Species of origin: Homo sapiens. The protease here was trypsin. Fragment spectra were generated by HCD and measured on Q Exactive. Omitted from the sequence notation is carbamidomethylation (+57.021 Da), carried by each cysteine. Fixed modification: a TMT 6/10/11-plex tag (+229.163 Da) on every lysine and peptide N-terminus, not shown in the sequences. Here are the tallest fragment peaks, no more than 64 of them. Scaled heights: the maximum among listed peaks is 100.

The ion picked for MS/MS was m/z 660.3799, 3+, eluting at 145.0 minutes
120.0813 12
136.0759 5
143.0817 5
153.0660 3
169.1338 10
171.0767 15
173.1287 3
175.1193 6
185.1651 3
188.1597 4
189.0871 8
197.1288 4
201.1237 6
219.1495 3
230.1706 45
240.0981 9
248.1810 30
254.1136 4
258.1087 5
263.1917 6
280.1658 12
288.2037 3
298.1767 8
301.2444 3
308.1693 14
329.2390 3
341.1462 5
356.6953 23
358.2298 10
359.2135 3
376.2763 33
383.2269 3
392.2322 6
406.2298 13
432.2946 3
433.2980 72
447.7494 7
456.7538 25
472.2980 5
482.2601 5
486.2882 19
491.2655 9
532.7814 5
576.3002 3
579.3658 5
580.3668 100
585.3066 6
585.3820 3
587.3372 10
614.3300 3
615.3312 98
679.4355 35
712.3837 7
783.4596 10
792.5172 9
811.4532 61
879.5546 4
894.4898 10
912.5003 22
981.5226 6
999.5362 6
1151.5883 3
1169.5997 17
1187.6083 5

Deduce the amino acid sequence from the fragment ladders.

The precursor has m/z 660.3799 and charge 3+, which gives a neutral mass of 1978.118 Da.

y series, C-terminal residue first, counted from water plus a proton (19.018):
y1 376.2763: +357.2585 = K(+229.16)
y2 433.2980: +57.0217 = G
y3 580.3668: +147.0688 = F
y4 679.4355: +99.0687 = V
y5 792.5172: +113.0817 = L/I
y6 879.5546: +87.0374 = S
Subtract the last y ion from the whole peptide (MH+): 1099.57 = a gap of unknown composition

From a start of one proton (1.007), the b ions read from the N-terminal end:
b1 358.2298: +357.2225 = Q with the terminal +229.16
b2 486.2882: +128.0584 = Q
b3 615.3312: +129.0430 = E
b4 712.3837: +97.0525 = P
b5 811.4532: +99.0695 = V
b6 912.5003: +101.0471 = T
b7 999.5362: +87.0359 = S
b9 1187.6083: +188.0721 = a gap that fits G + M, or S + T (order open)

Given the precursor mass, the b ion at 999.5362 and the y ion at 879.5546 break bonds that are 101.04 apart: T

The matched peptide reads QQEPVTSTSLVFGK and has a calculated mass of 1978.114 Da. These steps cannot tell L from I.

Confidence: 99%
Identified fragments: 120.08 Imm-F, 169.13 int(PV-CO), 171.08 int(TS-H2O), 173.13 int(VT-CO), 189.09 int(TS), 197.13 int(PV), 201.12 int(VT), 230.17 cleaved tag, 240.10 int(QE-H2O), 258.11 int(QE), 280.17 int(PVT-H2O), 298.18 int(PVT), 358.23 b1, 376.28 y1, 433.30 y2, 486.29 b2, 580.37 y3, 587.34 a3, 615.33 b3, 679.44 y4, 712.38 b4, 783.46 a5, 792.52 y5, 811.45 b5, 879.55 y6, 894.49 b6-H2O, 912.50 b6, 981.52 b7-H2O, 999.54 b7, 1169.60 b9-H2O, 1187.61 b9